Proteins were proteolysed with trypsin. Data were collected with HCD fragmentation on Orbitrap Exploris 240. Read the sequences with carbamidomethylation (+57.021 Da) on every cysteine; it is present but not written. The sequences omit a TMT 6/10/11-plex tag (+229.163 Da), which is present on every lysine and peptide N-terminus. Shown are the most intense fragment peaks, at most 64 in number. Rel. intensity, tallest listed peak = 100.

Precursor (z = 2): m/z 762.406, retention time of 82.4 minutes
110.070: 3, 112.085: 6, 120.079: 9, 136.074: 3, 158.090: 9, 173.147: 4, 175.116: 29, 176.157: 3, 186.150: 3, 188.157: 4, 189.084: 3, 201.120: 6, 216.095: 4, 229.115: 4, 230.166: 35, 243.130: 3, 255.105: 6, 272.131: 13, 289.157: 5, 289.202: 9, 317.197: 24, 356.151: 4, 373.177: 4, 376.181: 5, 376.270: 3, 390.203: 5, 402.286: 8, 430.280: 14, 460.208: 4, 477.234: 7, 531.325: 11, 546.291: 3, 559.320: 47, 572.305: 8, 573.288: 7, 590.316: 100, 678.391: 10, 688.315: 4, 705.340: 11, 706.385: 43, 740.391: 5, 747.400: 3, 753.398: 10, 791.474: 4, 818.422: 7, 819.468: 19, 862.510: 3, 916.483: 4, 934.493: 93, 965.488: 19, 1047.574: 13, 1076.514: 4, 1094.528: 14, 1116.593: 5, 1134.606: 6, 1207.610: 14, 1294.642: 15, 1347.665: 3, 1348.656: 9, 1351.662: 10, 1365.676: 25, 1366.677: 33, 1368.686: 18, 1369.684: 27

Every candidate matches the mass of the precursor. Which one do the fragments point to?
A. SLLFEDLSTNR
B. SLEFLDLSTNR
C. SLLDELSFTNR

SLEFLDLSTNR, candidate B.

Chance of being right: 99%
Peak identities:
112.085  immonium R-17
120.079  immonium F
158.090  y1-17
175.116  y1
189.084  int(ST)
201.120  int(LS)
216.095  int(TN)
229.115  int(LD)
230.166  intact tag
243.130  int(LE)
272.131  y2-17
289.157  y2
289.202  a1
317.197  b1
373.177  y3-17
376.181  int(FLD)
390.203  y3
402.286  a2
430.280  b2
460.208  y4-17
477.234  y4
531.325  a3
559.320  b3
572.305  y5-18
573.288  y5-17
590.316  y5
678.391  a4
688.315  y6-17
705.340  y6
706.385  b4
753.398  p-18^2
791.474  a5
818.422  y7
819.468  b5
916.483  b6-18
934.493  b6
965.488  y8
1047.574  b7
1076.514  y9-18
1094.528  y9
1116.593  b8-18
1134.606  b8
1207.610  y10